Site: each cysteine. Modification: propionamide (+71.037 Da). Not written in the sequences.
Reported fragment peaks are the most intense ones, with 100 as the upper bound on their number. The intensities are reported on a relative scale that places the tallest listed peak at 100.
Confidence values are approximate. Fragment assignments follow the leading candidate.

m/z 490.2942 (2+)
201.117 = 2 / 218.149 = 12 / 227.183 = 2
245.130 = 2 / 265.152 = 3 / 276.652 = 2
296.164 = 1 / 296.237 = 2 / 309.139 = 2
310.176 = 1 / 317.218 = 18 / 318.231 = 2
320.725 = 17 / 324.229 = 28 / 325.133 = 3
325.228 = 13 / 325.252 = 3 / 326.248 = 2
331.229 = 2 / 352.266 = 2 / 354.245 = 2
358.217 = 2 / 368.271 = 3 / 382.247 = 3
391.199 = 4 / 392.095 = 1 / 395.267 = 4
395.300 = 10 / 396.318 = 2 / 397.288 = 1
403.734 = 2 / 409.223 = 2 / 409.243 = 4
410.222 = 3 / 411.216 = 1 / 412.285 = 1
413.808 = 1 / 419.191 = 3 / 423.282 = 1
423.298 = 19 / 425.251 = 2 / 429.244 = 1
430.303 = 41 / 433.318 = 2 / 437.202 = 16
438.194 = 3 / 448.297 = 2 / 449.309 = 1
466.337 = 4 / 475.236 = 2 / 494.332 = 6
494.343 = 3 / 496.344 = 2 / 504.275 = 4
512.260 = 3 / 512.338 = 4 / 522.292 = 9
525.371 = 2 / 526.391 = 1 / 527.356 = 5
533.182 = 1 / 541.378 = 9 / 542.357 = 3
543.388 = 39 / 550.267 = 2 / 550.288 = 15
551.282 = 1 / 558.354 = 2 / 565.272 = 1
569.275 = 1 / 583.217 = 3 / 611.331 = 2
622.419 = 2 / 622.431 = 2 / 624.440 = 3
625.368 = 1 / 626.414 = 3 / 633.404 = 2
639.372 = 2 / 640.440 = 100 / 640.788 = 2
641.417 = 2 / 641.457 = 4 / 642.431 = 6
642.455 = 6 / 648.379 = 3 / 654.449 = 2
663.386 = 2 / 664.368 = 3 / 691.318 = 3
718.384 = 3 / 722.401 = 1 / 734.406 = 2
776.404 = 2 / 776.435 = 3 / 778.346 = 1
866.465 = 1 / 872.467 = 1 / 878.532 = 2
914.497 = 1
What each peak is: 218.149 = y_2 +AK; 317.218 = y_3 +V; 430.303 = y_4 +L; 543.388 = y_5 +I; 640.440 = y_6 +P; 320.725 = y_6²⁺; 437.202 = b_4; 550.288 = b_5 +I; 419.191 = b_4-H2O; 522.292 = a_5; 324.229 = int. LPI; 423.298 = int. PILV; 494.332 = int. PILVA
Proposed peptide: (-17.03)-QDLPILVAK
Match probability: 98%
Bond coverage: 5 of 8
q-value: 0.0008
Species: Homo sapiens
Stretches of unproven order: Q1-L3, A8-K9

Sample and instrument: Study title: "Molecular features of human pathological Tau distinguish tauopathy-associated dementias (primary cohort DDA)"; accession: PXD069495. Source organism: Homo sapiens. Cleaved with trypsin. Which instrument? timsTOF Pro.